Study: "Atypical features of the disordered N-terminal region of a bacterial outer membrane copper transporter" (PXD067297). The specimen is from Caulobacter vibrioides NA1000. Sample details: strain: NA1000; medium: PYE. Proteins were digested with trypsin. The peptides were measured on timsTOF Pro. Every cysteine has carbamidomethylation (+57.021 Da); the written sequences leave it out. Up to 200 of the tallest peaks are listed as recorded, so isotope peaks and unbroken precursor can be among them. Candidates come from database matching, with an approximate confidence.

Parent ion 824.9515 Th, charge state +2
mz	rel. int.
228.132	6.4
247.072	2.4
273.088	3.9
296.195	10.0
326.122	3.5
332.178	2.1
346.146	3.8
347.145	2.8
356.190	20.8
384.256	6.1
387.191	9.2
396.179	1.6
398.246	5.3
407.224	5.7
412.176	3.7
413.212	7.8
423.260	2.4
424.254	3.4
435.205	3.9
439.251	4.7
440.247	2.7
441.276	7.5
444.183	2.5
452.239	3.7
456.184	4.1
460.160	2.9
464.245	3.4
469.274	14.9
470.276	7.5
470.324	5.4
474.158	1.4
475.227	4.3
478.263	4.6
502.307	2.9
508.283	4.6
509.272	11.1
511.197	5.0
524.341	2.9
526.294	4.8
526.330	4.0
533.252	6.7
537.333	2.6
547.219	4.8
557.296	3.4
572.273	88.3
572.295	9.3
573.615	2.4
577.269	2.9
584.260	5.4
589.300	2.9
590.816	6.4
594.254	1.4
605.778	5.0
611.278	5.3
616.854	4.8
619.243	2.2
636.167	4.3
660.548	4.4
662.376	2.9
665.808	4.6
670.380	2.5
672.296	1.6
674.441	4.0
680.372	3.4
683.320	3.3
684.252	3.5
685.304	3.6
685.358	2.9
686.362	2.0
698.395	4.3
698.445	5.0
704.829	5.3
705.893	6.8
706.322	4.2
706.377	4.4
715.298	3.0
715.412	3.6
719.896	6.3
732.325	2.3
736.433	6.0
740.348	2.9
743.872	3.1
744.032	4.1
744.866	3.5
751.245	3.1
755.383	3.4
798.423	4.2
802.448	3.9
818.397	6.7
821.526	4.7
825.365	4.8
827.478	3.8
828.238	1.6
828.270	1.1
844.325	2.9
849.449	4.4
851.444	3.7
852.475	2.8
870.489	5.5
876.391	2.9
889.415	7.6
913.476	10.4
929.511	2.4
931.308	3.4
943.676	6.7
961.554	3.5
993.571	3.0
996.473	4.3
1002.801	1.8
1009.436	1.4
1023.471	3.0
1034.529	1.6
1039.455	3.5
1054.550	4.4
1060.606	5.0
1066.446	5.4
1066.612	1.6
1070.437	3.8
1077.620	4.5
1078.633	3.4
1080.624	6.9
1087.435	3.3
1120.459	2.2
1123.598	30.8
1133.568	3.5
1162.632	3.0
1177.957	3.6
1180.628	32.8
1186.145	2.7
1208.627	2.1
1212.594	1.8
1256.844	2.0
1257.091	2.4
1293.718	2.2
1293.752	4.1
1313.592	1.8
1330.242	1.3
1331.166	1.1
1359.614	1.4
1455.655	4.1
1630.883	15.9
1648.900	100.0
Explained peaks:
m/z 356.190: b4
m/z 439.251: int. PLDL
m/z 441.276: a5
m/z 469.274: b5
m/z 470.276: b5 13C
m/z 475.227: y5
m/z 508.283: b6-18
m/z 509.272: b6-17
m/z 526.294: b6
m/z 572.273: y6
m/z 590.816: y12^2
m/z 685.358: y7
m/z 686.362: y7 13C
m/z 736.433: b8
m/z 851.444: b9
m/z 913.476: y9
m/z 1060.606: b11-17
m/z 1077.620: b11
m/z 1078.633: b11 13C
m/z 1123.598: y11
m/z 1180.628: y12
m/z 1293.718: y13
m/z 1648.900: precursor
Best candidate: AGINLGPLDLIPDGGAR - strong
Modified residues: none; Chemical formula: C72H121N21O23; Monoisotopic mass: 1647.8944 Da; Matched intensity: 45%; Cleavages seen: 8 of 16; Measured neutral mass: 1647.888 Da; Stretches of unproven order: A1-N4, P7-L8, D13-R17